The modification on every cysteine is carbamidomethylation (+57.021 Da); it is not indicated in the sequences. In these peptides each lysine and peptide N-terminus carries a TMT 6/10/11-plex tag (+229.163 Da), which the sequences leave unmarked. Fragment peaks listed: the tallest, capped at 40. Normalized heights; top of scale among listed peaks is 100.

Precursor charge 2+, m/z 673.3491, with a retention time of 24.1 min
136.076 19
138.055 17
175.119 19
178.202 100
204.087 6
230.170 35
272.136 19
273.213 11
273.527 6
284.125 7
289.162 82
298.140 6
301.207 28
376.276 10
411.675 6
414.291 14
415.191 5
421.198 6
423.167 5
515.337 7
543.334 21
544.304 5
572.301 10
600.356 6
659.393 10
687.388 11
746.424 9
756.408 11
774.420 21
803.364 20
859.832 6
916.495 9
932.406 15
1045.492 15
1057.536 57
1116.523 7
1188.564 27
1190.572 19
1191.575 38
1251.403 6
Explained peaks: 175.119 y1 | 289.162 y2 | 803.364 y8 | 932.406 y9 | 1045.492 y10 | 301.207 b1 | 414.291 b2 | 543.334 b3 | 600.356 b4 | 687.388 b5 | 774.420 b6 | 1057.536 b9 | 272.136 y2-NH3 | 756.408 b6-H2O | 273.213 a1 | 515.337 a3 | 659.393 a5 | 746.424 a6 | 284.125 PAD internal | 230.170 tag ion
Best match: AIEGSSPADNR [almost certain, 99%]
Mods: only the fixed ones
Monoisotopic mass: 1344.6836 Da
Mass error: -0.0 ppm
Matched intensity: 57%
Bonds covered: 8 of 10
Protein match: Phosphatidylinositol-3,5-bisphosphate 3-phosphatase MTMR6 (Mtmr6, Q8VE11)
Location: 580-590
Species: Mus musculus
Observed mass: 1344.684 Da

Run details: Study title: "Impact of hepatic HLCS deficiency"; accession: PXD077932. Material from Mus musculus was analysed. Sample conditions: run type: fraction series; material: liver; genotype: Hlcs floxed; time: 24 h fasted; tmt mix: eGFP-injected control and iCre-injected Hlcs liver knockout; fraction: 6. Proteins were cut into peptides with trypsin. Which instrument and fragmentation? Orbitrap Fusion Lumos and HCD.